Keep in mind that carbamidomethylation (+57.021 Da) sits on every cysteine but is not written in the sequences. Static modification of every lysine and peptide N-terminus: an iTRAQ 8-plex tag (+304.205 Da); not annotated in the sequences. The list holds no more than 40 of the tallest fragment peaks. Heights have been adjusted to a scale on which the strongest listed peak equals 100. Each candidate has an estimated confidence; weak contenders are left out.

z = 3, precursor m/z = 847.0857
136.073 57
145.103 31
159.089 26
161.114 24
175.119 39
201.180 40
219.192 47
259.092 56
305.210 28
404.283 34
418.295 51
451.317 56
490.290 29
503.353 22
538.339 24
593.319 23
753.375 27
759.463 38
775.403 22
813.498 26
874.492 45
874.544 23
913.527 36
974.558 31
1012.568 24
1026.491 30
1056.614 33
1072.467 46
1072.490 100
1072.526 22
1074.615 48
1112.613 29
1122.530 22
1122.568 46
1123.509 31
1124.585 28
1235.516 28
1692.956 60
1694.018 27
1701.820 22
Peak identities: 175.119 y1 +R, 1072.467 y8, 1235.516 y9 +Y, 418.295 b1 +L, 759.463 b4 +NNL, 874.492 b5 +D, 1074.615 b7 +VT, 136.073 immonium Y, 305.210 tag ion
Sequence: LNNLDVTMVYPEPWCMPR (strong)
Intensity explained: 27%
Cleavages seen: 7 of 17
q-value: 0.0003
Measured neutral mass: 2538.235 Da

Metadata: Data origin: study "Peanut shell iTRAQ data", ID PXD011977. Taxonomy: Arachis hypogaea. Conditions of this sample: run type: fraction series; material: shell; extract: high-pH reversed-phase peptide fraction; itraq channels: mixed treatment conditions. Digestion: trypsin. The instrument used was TripleTOF 5600.